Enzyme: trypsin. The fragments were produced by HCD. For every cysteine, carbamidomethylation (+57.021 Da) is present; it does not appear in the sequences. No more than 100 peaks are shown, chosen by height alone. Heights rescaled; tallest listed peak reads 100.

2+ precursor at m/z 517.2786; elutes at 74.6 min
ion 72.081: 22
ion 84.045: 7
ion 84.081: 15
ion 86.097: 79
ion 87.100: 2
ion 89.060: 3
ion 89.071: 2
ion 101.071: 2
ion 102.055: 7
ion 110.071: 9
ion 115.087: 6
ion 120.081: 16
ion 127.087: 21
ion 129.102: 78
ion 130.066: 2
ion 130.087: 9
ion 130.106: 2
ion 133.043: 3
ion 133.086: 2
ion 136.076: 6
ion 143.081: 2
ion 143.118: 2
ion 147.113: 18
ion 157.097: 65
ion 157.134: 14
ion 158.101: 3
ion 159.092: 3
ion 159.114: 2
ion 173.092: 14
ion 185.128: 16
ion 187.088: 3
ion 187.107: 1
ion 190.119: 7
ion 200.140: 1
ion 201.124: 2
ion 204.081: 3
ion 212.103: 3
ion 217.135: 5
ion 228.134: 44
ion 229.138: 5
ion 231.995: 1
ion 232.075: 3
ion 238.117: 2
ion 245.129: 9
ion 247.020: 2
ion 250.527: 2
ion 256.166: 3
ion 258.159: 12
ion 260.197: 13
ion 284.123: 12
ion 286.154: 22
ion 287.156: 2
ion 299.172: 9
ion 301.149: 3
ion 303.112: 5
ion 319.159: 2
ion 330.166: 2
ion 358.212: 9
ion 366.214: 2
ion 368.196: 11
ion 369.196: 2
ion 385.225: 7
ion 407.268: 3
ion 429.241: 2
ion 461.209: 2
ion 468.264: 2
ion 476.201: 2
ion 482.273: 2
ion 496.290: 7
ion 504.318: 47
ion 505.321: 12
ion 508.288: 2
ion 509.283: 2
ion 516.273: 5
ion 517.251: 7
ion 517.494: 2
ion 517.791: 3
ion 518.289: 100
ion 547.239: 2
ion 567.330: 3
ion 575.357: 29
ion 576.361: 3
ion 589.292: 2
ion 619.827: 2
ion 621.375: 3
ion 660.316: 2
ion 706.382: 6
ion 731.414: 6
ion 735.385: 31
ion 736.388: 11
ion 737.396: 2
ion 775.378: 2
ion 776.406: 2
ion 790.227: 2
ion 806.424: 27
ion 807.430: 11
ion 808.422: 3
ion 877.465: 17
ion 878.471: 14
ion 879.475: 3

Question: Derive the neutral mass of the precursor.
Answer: From (m/z − 1.00728) × 2 we get 1032.543 Da.

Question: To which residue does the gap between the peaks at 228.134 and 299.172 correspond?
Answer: The separation is 71.038, consistent with alanine (A) at residue mass 71.037.

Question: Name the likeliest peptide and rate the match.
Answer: [+43.0058]-LAACAPFLK (confidence 0.99)

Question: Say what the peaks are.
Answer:
- Imm-K-NH3, 84.081
- Imm-L/I, 86.097
- Imm-L/I 13C, 87.100
- int(AA-CO), 115.087
- Imm-F, 120.081
- a1, 129.102
- y1-NH3, 130.087
- a1 13C, 130.106
- Imm-C(cam), 133.043
- int(AA), 143.081
- y1, 147.113
- b1, 157.097
- b1 13C, 158.101
- a2, 200.140
- int(AC-CO), 204.081
- int(PF-CO), 217.135
- b2, 228.134
- b2 13C, 229.138
- int(AC), 232.075
- int(PF), 245.129
- y2, 260.197
- b3, 299.172
- int(AAC), 303.112
- int(PFL), 358.212
- y6^2, 368.196
- y3, 407.268
- y4, 504.318
- y4 13C, 505.321
- y5, 575.357
- y5 13C, 576.361
- y6, 735.385
- y6 13C, 736.388
- y6 13C2, 737.396
- y7, 806.424
- y7 13C, 807.430
- y8, 877.465
- y8 13C, 878.471
- y8 13C2, 879.475

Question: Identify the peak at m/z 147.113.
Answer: The ion at m/z 147.113 is y1, corresponding to the last residue (K), charge 1+.

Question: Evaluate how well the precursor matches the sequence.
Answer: Theory gives m/z 517.2786; the error is then 0.0 ppm.